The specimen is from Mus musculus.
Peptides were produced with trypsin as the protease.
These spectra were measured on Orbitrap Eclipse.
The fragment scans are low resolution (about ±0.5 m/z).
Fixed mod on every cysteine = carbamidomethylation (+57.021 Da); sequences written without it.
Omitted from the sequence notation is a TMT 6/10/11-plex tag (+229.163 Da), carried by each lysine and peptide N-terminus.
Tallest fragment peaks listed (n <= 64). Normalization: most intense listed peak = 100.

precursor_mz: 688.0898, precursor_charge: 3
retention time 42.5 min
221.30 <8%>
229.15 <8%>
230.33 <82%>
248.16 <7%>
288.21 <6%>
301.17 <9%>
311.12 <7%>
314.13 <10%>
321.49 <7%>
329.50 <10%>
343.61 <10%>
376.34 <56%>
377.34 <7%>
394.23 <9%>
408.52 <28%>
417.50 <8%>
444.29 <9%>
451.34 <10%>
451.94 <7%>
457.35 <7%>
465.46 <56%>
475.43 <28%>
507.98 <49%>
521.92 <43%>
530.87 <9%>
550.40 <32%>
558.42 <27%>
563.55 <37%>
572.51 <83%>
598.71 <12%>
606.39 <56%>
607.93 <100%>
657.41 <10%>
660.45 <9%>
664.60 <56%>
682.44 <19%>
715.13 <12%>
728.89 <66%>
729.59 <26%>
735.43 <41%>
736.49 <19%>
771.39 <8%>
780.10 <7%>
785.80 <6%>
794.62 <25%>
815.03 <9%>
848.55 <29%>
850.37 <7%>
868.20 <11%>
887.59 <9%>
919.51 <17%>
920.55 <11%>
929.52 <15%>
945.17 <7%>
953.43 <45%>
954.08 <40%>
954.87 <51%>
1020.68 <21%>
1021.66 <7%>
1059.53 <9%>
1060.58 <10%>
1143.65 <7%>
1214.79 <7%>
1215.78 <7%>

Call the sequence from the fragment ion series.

Precursor at m/z 688.0898 and 3+, hence neutral mass 2061.248 Da.

y series, read from the C-terminus, beginning at water plus a proton (19.018):
y1 376.34: +357.32 = K(+229.16)
y2 475.43: +99.09 = V
y3 606.39: +130.96 = M
y4 735.43: +129.04 = E
y5 848.55: +113.12 = L/I
y6 919.51: +70.96 = A
y7 1020.68: +101.17 = T
What remains between the final y ion and the whole peptide (MH+)? 1041.57 = an unassigned stretch

b ions read from the N-terminal end; the starting point is a proton (1.007):
b ion 929.52: +928.51 = an unassigned stretch
b ion 1143.65: +214.13 = maybe D + V, or L/I + T; order not shown
b ion 1214.79: +71.14 = A

Between the cleavages of b 929.52 and y 1020.68, by the precursor mass: 113.06 = L/I

That gives <gap 928.51>LTALEMVK; these steps do not settle the rest. L is written for L/I.

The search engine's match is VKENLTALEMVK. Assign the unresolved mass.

Gap 928.51 -> [+229.1629]-VK[+229.1629]EN (928.575)
Whole peptide: calculated 2061.248 Da, measured 2061.248.

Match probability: 99%
Fragment matches: y1 376.34; y1 isotope 377.34; b3^2+ 408.52; y6-H2O^2+ 451.34; y2-H2O 457.35; b4^2+ 465.46; y2 475.43; b5^2+ 521.92; y8-H2O^2+ 558.42; b6-H2O^2+ 563.55; b6^2+ 572.51; y3 606.39; b7^2+ 607.93; b8^2+ 664.60; prec-H2O^3+ 682.44; b9^2+ 728.89; y4 735.43; y4 isotope 736.49; b10^2+ 794.62; y5 848.55; y6 919.51; y6 isotope 920.55; b4 929.52; y7 1020.68; y7 isotope 1021.66; b6 1143.65; b7 1214.79; b7 isotope 1215.78